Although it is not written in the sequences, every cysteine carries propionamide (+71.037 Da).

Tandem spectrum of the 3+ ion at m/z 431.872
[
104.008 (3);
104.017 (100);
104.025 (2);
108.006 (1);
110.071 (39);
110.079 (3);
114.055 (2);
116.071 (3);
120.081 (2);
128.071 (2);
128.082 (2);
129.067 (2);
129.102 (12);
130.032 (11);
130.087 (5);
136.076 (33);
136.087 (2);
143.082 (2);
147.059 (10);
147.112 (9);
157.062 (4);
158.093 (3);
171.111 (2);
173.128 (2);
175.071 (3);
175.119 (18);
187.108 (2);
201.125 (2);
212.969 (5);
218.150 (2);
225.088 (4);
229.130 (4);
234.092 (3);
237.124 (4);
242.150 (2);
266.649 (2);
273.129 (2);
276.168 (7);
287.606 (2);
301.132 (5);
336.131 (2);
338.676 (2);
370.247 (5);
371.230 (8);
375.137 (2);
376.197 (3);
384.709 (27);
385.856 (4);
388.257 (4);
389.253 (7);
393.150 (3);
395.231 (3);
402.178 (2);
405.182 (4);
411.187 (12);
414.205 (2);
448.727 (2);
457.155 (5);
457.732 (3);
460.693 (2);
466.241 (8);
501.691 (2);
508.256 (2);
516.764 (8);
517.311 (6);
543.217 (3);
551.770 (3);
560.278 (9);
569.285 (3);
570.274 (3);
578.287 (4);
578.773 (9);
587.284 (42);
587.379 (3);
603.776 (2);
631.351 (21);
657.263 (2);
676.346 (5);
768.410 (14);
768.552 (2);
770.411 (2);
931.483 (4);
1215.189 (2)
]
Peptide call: CSTYHNQLTR
Reliability: 0.99
PTMs: only the fixed ones | Elemental formula: C53H84N18O18S | Share of listed intensity explained: 39% | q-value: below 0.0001 | Source protein: Carnitine O-palmitoyltransferase 2, mitochondrial (CPT2, Q2KJB7) | Location: 535-544 | Organism: Bos taurus | Neutral mass: 1292.594 Da | Order not shown by the fragments: none
Ion assignments:
y1	175.119
y2	276.168
y3	389.253
y4	517.311
y5	631.351
y6	768.410
y6^2	384.709
y7^2	466.241
y8^2	516.764
y9^2	560.278
y1-17	158.093
y6-17^2	376.197
y7-17^2	457.732
y8-17^2	508.256
y9-17^2	551.770
a1	147.059
a2	234.092
int. TYH	402.178
H immonium	110.071
Y immonium	136.076

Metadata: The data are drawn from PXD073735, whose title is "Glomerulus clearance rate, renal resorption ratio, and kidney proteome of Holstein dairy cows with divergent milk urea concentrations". Organism of origin: Bos taurus. The sample: strain: German Holstein; material: kidney cortex and medulla; medium: total mixed ration, 15% crude protein. Peptides were generated by digestion with trypsin. The data come from Q Exactive HF.